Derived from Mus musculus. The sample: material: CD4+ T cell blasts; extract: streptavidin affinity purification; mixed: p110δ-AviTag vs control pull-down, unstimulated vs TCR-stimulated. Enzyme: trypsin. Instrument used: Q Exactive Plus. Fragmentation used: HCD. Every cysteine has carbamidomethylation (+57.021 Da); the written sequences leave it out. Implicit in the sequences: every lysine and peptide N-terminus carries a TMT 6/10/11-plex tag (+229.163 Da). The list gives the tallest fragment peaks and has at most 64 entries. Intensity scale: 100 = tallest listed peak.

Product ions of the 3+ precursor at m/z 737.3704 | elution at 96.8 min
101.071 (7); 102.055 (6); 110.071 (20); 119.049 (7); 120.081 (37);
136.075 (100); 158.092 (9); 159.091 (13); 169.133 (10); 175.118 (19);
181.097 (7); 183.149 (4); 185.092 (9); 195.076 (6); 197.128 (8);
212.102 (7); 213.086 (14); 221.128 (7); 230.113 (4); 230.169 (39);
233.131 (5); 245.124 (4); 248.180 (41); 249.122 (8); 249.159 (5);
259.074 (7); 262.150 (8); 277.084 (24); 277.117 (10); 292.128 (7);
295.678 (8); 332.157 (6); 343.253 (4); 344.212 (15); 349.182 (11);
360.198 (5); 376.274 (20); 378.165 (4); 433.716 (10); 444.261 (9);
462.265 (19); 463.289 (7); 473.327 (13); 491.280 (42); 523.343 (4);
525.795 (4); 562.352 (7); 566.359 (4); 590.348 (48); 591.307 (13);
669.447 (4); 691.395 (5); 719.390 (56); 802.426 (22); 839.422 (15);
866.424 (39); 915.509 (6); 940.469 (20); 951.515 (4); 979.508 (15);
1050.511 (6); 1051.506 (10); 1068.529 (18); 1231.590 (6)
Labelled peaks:
- y1, 175.118
- y2, 262.150
- y3, 349.182
- y4, 462.265
- y5, 591.307
- y7, 839.422
- y8, 940.469
- y9, 1068.529
- y10, 1231.590
- b1, 344.212
- b2, 491.280
- b3, 590.348
- b4, 719.390
- b5, 866.424
- b6, 979.508
- y1-NH3, 158.092
- y2-NH3, 245.124
- y3-NH3, 332.157
- y9-H2O, 1050.511
- y9-NH3, 1051.506
- b5-CH4SO, 802.426
- b6-CH4SO, 915.509
- a2, 463.289
- a3, 562.352
- a4, 691.395
- a6, 951.515
- internal-QT-H2O, 212.102
- internal-TF-CO, 221.128
- internal-QT, 230.113
- internal-TF, 249.122
- internal-EM[Oxidation]-H2O, 259.074
- internal-EM[Oxidation], 277.084
- internal-FE, 277.117
- internal-YQ, 292.128
- internal-TFE, 378.165
- imm. Q, 101.071
- imm. E, 102.055
- imm. F, 120.081
- imm. Y, 136.075
- tag ion, 230.169
Call: NFVEM[Oxidation]LYQTTFELSSR (99%)
Modified residues: oxidation on M5 | Mass error: -1.6 ppm | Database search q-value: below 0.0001 | Protein match: FRY like transcription coactivator (Fryl, F8VQ05) | Measured neutral mass: 2209.089 Da